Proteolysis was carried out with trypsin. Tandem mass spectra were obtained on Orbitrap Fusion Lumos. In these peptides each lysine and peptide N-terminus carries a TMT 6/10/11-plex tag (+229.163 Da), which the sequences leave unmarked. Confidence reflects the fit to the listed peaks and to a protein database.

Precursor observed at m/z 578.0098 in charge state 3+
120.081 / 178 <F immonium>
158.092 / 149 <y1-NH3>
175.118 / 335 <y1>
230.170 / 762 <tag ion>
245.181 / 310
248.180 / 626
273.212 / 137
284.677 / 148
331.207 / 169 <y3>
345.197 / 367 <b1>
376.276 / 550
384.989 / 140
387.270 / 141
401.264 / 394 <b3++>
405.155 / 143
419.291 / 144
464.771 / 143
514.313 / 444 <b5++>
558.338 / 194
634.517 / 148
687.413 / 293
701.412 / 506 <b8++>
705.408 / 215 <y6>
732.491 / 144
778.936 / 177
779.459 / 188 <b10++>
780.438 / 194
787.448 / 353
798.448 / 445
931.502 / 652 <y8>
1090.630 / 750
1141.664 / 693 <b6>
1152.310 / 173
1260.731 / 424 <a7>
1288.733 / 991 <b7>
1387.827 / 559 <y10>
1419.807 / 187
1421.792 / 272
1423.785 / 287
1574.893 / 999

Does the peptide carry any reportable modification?
No modifications to list.

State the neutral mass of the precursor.
(m/z − 1.00728) × 3 = 1731.008 Da.

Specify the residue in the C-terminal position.
R (arginine).

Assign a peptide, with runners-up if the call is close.
DVKPENFLVGR, probability 99%

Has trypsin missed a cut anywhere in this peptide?
No.

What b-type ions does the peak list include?
b1, b3, b5, b6, b7, b8 and b10.